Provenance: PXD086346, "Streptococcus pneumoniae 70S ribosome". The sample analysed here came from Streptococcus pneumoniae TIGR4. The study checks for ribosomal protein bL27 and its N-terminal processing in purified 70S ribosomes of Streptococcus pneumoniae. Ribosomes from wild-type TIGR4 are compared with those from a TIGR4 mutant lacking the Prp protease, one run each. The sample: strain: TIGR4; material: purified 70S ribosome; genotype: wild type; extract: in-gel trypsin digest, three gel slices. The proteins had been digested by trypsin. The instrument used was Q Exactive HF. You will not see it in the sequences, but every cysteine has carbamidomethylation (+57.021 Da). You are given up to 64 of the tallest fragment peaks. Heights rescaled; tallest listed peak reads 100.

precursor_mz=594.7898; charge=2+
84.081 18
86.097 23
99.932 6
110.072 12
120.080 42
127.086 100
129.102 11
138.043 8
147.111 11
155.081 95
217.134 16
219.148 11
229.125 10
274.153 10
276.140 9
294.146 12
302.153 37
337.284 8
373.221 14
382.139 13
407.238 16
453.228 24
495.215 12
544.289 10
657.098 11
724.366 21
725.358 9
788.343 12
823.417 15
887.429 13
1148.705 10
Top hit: GPFVDEHLM[+15.9949]K (prob. 99%)
Modified residues: oxidation on M9
Formula: C53H81N13O16S
Precursor mass error: +0.5 ppm
Bonds covered: 6 of 9
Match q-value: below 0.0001
Protein match: Small ribosomal subunit protein uS19 (rpsS, P0A4B5)
Explained peaks:
84.081 18 immonium K-NH3
86.097 23 immonium L/I
99.932 6 ?
110.072 12 immonium H
120.080 42 immonium F
127.086 100 a2
129.102 11 y1-H2O
138.043 8 ?
147.111 11 y1
155.081 95 b2
217.134 16 ?
219.148 11 ?
229.125 10 ?
274.153 10 a3
276.140 9 y2-H2O
294.146 12 y2
302.153 37 b3
337.284 8 ?
373.221 14 ?
382.139 13 int DEH
407.238 16 y3
453.228 24 ?
495.215 12 ?
544.289 10 y4
657.098 11 ?
724.366 21 y6-CH4SO
725.358 9 ?
788.343 12 ?
823.417 15 ?
887.429 13 y7
1148.705 10 ?